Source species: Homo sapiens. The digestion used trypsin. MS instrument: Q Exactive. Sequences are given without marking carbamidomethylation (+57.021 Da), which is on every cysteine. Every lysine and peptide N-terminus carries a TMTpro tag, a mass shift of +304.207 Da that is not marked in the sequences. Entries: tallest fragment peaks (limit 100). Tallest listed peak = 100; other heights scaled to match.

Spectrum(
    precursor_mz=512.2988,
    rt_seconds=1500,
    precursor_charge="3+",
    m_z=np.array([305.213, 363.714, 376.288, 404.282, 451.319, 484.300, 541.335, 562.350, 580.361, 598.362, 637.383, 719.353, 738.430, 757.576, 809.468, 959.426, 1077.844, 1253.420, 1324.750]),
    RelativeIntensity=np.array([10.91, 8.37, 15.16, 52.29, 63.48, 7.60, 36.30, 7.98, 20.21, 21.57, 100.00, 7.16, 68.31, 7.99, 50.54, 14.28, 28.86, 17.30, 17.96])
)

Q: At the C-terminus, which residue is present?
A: Lysine [K].

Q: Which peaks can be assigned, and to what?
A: 451.319 y(1), 580.361 y(2), 637.383 y(3), 738.430 y(4), 809.468 y(5), 404.282 b(1), 541.335 b(2), 598.362 b(3), 363.714 b(4)^2+, 562.350 y(2)-H2O, 376.288 a(1), 305.213 cleaved tag

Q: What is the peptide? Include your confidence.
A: VHGQATGEK
Confidence: 0.99

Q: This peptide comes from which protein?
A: Leucine--tRNA ligase, mitochondrial (LARS2, Q15031), residues 287 to 295.

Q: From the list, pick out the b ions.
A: b1, b2, b3 and b4.